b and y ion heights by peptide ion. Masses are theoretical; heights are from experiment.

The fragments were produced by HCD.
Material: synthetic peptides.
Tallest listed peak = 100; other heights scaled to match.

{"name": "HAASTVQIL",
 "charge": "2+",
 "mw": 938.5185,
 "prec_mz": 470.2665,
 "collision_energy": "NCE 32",
 "m_z": [132.102,209.103,245.186,280.140,284.148,348.177,367.172,468.220,567.289,695.347,808.431],
 "i": [33,44,34,18,10,3,9,77,84,100,5],
 "ann": ["y(1)+","b(2)+","y(2)+","b(3)+","b(6)++","b(7)++","b(4)+","b(5)+","b(6)+","b(7)+","b(8)+"]}

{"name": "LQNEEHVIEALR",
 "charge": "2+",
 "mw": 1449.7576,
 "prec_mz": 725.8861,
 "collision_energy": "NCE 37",
 "m_z": [175.119,242.150,288.203,356.193,359.240,419.251,485.235,488.283,601.367,605.315,700.435,751.337,837.494,850.405,966.537,1095.579,1209.622],
 "i": [71,51,26,10,41,25,6,33,100,14,84,14,93,9,52,24,70],
 "ann": ["y(1)+","b(2)+","y(2)+","b(3)+","y(3)+","y(7)++","b(4)+","y(4)+","y(5)+","y(10)++","y(6)+","b(6)+","y(7)+","b(7)+","y(8)+","y(9)+","y(10)+"]}

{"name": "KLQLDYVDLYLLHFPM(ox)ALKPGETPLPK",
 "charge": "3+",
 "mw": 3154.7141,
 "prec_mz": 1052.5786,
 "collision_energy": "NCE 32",
 "m_z": [147.113,242.186,244.166,357.250,370.245,454.302,483.329,544.803,555.350,598.356,626.335,682.877,697.889,741.414,761.419,771.423,807.948,838.467,839.953,860.488,881.482,896.495,953.037,966.562,975.515,1079.646,1088.599,1091.111,1095.587,1148.624,1150.683,1251.662,1337.203,1351.717,1364.746,1393.745,1394.771,1456.785,1457.775,1477.830,1541.840,1614.889,1678.899,1761.957],
 "i": [12,14,100,5,27,36,19,7,16,36,7,6,21,4,11,15,43,75,14,14,25,6,4,21,26,6,31,6,6,10,9,22,6,4,27,11,67,2,9,46,12,14,6,9],
 "ann": ["y(1)+","b(2)+","y(2)+","y(3)+","b(3)+","y(4)+","b(4)+","b(9)++","y(5)+","b(5)+","b(10)++","b(11)++","y(13)++","y(7)+","b(6)+","y(14)++","b(13)++","y(8)+","y(15)++","b(7)+","b(14)++","y(16)++","y(17)++","y(9)+","b(8)+","y(10)+","b(9)+","y(19)++","b(18)++","y(20)++","y(11)+","b(10)+","y(23)++","b(23)++","b(11)+","y(24)++","y(13)+","b(25)++","y(25)++","b(12)+","y(14)+","b(13)+","y(15)+","b(14)+"]}

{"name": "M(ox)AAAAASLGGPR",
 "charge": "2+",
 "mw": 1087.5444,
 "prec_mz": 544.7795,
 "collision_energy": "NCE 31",
 "m_z": [175.119,219.080,272.172,290.117,329.193,361.154,386.215,432.191,471.262,499.299,586.331,657.368,728.405,799.442,870.479,941.516],
 "i": [15,96,3,59,5,24,16,9,2,10,28,54,70,100,66,12],
 "ann": ["y(1)+","b(2)+","y(2)+","b(3)+","y(3)+","b(4)+","y(4)+","b(5)+","y(11)++","y(5)+","y(6)+","y(7)+","y(8)+","y(9)+","y(10)+","y(11)+"]}

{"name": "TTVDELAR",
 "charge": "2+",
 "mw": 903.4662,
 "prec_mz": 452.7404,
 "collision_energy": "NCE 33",
 "m_z": [175.119,203.103,246.156,359.240,488.283,603.310,702.378,803.426],
 "i": [19,27,7,16,46,100,98,13],
 "ann": ["y(1)+","b(2)+","y(2)+","y(3)+","y(4)+","y(5)+","y(6)+","y(7)+"]}

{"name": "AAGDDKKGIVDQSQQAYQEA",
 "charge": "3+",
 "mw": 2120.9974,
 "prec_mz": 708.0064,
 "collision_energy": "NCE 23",
 "m_z": [143.081,200.103,219.098,315.130,347.156,430.157,478.264,510.219,535.777,558.252,581.257,599.807,643.323,707.352,709.315,771.381,806.900,856.452,888.432,952.461,1016.982],
 "i": [3,2,18,2,18,3,4,6,4,2,4,3,3,11,3,27,100,2,71,78,9],
 "ann": ["b(2)+","b(3)+","y(2)+","b(4)+","y(3)+","b(5)+","b(10)++","y(4)+","b(11)++","b(6)+","y(5)+","b(12)++","b(13)++","b(14)++","y(6)+","b(15)++","b(16)++","b(9)+","b(17)++","b(18)++","b(19)++"]}

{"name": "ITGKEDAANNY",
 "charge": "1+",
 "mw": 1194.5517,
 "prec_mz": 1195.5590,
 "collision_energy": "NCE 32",
 "m_z": [400.255,529.298,644.325,715.362,786.399,900.442,981.427,1014.485],
 "i": [25,83,100,95,95,46,50,38],
 "ann": ["b(4)+","b(5)+","b(6)+","b(7)+","b(8)+","b(9)+","y(9)+","b(10)+"]}

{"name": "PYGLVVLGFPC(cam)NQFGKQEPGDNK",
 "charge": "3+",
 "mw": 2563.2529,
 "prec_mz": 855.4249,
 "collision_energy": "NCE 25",
 "m_z": [261.123,261.156,318.145,431.229,530.257,530.297,629.366,659.299,742.450,787.358,799.471,809.868,883.402,911.912,946.540,968.455,972.474,1018.009,1067.523,1119.543,1124.065,1152.576,1234.107,1618.728],
 "i": [22,22,24,46,24,54,43,3,35,3,8,46,22,100,11,65,5,81,54,3,5,43,8,5],
 "ann": ["b(2)+","y(2)+","b(3)+","b(4)+","y(5)+","b(5)+","b(6)+","y(6)+","b(7)+","y(7)+","b(8)+","y(14)++","y(15)++","y(16)++","b(9)+","y(17)++","y(9)+","b(18)++","y(19)++","y(10)+","y(20)++","y(21)++","y(22)++","y(14)+"]}

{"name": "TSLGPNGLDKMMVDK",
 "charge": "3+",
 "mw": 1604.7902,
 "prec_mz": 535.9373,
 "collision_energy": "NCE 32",
 "m_z": [147.113,189.087,262.140,361.208,492.249,518.762,575.783,623.289,624.310,652.820,709.363,751.384,752.879,979.495,1036.517,1150.559],
 "i": [19,28,21,9,8,1,7,7,41,100,40,7,9,4,9,6],
 "ann": ["y(1)+","b(2)+","y(2)+","y(3)+","y(4)+","y(9)++","y(10)++","y(5)+","y(11)++","y(12)++","y(13)++","y(6)+","y(14)++","y(8)+","y(9)+","y(10)+"]}

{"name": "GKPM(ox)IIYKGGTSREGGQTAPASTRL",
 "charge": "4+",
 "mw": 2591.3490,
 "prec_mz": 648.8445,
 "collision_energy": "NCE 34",
 "m_z": [186.124,322.690,476.283,531.294,543.296,547.320,592.974,626.656,644.373,646.333,656.380,715.410,766.395,770.734,794.906,803.085,816.457,819.443,823.416,824.927,887.464,888.957,939.481,968.995,974.999,1025.537,1082.079],
 "i": [24,40,10,9,5,17,4,4,100,5,5,7,4,5,12,52,5,6,76,4,25,9,5,28,5,19,14],
 "ann": ["b(2)+","y(6)++","y(4)+","b(10)++","b(5)+","y(5)+","b(17)+++","b(18)+++","y(6)+","y(19)+++","b(6)+","y(7)+","y(15)++","y(22)+++","y(16)++","y(23)+++","y(8)+","b(7)+","y(17)++","b(16)++","y(18)++","b(17)++","b(18)++","y(19)++","b(19)++","y(20)++","y(21)++"]}

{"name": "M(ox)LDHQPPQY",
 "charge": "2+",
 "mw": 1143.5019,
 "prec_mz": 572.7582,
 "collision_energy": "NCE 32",
 "m_z": [182.081,261.127,310.140,321.139,369.666,376.154,407.193,418.192,504.245,513.213,641.271,738.324,835.377,884.390,963.435],
 "i": [23,5,5,32,25,4,17,10,32,14,100,20,2,3,8],
 "ann": ["y(1)+","b(2)+","y(2)+","b(5)++","b(6)++","b(3)+","y(3)+","b(7)++","y(4)+","b(4)+","b(5)+","b(6)+","b(7)+","y(7)+","b(8)+"]}